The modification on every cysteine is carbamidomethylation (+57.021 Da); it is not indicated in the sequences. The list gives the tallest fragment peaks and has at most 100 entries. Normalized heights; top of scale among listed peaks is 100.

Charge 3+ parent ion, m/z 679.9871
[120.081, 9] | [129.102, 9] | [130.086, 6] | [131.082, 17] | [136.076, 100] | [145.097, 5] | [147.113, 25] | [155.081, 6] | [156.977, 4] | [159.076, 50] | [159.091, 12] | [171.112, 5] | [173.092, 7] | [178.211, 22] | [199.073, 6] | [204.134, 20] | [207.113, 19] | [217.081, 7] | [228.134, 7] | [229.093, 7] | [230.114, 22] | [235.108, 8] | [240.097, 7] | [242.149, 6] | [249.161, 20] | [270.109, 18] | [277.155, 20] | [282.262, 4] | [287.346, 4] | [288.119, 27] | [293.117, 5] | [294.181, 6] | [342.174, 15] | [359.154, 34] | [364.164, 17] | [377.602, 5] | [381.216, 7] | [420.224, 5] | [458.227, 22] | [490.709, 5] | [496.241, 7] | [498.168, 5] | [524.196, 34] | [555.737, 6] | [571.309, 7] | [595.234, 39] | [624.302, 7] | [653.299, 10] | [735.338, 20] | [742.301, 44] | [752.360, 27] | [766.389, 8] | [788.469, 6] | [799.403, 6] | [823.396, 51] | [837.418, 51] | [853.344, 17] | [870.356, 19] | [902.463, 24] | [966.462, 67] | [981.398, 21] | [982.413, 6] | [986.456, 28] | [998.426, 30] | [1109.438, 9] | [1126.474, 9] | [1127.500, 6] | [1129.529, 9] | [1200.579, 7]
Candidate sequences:
1) ATDAVINNLQQQFACCGK, 99%
Theoretical neutral mass: 2036.9408 Da | Matched intensity: 35% | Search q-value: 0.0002 | Protein: Tetraspanin (LOC113506671, A0A7E5WXS0) | Residues: 132-149 | Neutral mass: 2036.939 Da
Fragment annotation: y6 (742.301) | y5 (595.234) | b4 (359.154) | y4 (524.196) | y8 (998.426) | b3 (288.119) | y1 (147.113) | b5 (458.227) | y8-NH3 (981.398) | y2 (204.134) | y7 (870.356) | b3-H2O (270.109) | y3 (364.164) | y9 (1126.474) | immonium F (120.081) | y1-H2O (129.102) | b2 (173.092) | b6 (571.309) | b8 (799.403) | b2-H2O (155.081) | y1-NH3 (130.086) | a2 (145.097)

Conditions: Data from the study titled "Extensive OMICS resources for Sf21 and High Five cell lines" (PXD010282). Species in the dataset: Spodoptera frugiperda and Trichoplusia ni. The sample: strain: High Five; material: cells; extract: tryptic peptides, high pH reversed-phase prefractionated; method: MaxQuant Andromeda peak list, HCD FTMS. The protein sample was treated with trypsin for digestion. Fragment peaks have been charge-reduced to 1+ wherever their charge could be determined.